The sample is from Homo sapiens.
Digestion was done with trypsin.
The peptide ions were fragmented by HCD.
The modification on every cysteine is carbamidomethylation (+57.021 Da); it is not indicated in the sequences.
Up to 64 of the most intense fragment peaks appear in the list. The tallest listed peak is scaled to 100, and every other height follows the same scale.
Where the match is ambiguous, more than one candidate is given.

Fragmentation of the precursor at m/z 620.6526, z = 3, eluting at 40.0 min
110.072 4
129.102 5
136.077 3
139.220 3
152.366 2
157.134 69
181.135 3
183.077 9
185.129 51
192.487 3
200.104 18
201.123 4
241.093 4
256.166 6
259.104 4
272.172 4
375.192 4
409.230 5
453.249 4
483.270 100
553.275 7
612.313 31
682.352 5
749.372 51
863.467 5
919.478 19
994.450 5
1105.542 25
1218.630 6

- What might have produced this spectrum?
  - ALAQNGSLGEGIHEPGGPR (firm)

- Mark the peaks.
  110.072 [imm H] | 157.134 [a2+] | 185.129 [b2+] | 200.104 [internal AQ] | 201.123 [internal SL] | 241.093 [internal NGS-H2O] | 256.166 [b3+] | 259.104 [internal NGS] | 272.172 [y2+] | 375.192 [y7++] | 483.270 [y5+] | 553.275 [y11++] | 612.313 [y6+] | 749.372 [y7+] | 919.478 [y9+] | 1105.542 [y11+] | 1218.630 [y12+]

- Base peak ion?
  Identity of m/z 483.270: y5+ - the last 5 residues (PGGPR), charge 1+.

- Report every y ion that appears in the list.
  y2, y5, y6, y7, y9, y11 and y12.

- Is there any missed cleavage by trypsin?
  The peptide contains none.